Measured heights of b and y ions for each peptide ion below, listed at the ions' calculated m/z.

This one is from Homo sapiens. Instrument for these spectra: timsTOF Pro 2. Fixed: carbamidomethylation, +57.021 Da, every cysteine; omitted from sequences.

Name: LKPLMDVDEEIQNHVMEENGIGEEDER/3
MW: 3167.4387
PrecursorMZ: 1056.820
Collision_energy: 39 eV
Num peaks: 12
452.323 100 b4
583.364 77 b5
677.274 69 y5
698.391 32 b6
734.295 93 y6
831.911 22 b14(2+)
1018.444 16 y9
1041.529 52 b9
1133.030 48 b19(2+)
1147.486 44 y10
1186.501 87 y20(2+)
1359.069 63 y23(2+)

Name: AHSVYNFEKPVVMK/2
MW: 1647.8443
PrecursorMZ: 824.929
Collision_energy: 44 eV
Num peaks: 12
278.153 57 y2
296.135 100 b3
377.222 60 y3
395.204 47 b4
573.343 43 y5
672.310 19 b6
701.438 87 y6
819.378 24 b7
830.480 58 y7
948.421 27 b8
1272.637 55 b11
1353.724 30 y11

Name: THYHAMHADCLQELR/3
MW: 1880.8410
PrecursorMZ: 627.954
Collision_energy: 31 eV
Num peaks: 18
239.114 63 b2
417.246 87 y3
439.690 75 b7(2+)
475.208 100 b8(2+)
539.236 52 b4
545.304 35 y4
610.273 86 b5
612.737 71 b10(2+)
658.388 32 y5
672.313 46 y11(2+)
740.843 78 y12(2+)
741.314 79 b6
818.419 45 y6
822.375 77 y13(2+)
890.904 74 y14(2+)
933.446 38 y7
1004.483 82 y8
1272.582 38 y10

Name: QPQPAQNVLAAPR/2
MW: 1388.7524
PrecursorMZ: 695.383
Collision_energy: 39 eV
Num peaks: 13
272.172 57 y2
343.209 24 y3
354.177 47 b3
414.246 100 y4
451.230 57 b4
527.330 34 y5
626.398 9 y6
740.441 54 y7
764.369 11 b7
868.500 28 y8
939.537 55 y9
1036.590 61 y10
1164.648 19 y11

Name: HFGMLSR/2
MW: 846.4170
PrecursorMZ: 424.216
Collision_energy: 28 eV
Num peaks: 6
285.135 82 b2
342.156 100 b3
375.235 76 y3
506.276 99 y4
563.297 78 y5
710.365 93 y6

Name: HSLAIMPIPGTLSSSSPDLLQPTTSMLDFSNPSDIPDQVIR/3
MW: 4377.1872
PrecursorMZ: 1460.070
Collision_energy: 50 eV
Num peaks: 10
522.303 70 b5
653.344 54 b6
727.410 66 y6
750.397 65 b7
863.481 57 b8
1073.564 100 b21(2+)
1139.605 75 y10
1172.615 93 b23(2+)
1388.717 86 b27(2+)
1579.815 42 b16

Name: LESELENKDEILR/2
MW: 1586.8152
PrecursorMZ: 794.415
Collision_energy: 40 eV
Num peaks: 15
330.166 67 b3
401.287 86 y3
459.209 80 b4
530.330 73 y4
572.293 97 b5
645.357 100 y5
701.335 7 b6
773.452 51 y6
887.495 55 y7
1016.537 63 y8
1129.621 83 y9
1187.543 46 b10
1258.664 21 y10
1300.627 31 b11
1345.696 77 y11